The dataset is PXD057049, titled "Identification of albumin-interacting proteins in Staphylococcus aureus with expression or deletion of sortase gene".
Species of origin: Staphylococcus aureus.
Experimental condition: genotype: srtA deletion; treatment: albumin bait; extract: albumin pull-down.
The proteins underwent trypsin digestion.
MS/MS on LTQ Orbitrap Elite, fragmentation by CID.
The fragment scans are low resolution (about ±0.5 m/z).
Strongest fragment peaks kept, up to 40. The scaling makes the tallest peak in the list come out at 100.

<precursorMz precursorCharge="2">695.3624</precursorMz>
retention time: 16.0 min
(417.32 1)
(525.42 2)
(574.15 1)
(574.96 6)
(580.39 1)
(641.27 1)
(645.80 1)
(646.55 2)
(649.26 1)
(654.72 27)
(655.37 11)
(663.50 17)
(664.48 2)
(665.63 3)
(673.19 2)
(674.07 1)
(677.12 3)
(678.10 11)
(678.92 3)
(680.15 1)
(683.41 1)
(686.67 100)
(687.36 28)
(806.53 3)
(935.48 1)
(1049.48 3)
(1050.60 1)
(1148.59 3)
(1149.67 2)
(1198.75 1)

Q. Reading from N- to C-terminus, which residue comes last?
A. R (arginine).

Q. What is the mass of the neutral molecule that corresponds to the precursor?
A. The value is 1388.710 Da, the product of (m/z − 1.00728) and 2.

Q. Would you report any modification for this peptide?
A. Yes (oxidation on M7).

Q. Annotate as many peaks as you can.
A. 806.53 y6; 1049.48 y8; 1148.59 y9; 574.96 y9^2; 686.67 precursor-H2O^2; 1050.60 y8 13C; 1149.67 y9 13C

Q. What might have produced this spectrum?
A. QIVNENM[+15.9949]KIER - 99%

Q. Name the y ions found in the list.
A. y6, y8 and y9.

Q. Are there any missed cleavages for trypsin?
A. 1 (after K8).

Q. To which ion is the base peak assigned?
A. For m/z 686.67, the assignment is precursor-H2O^2: the whole peptide after loss of water.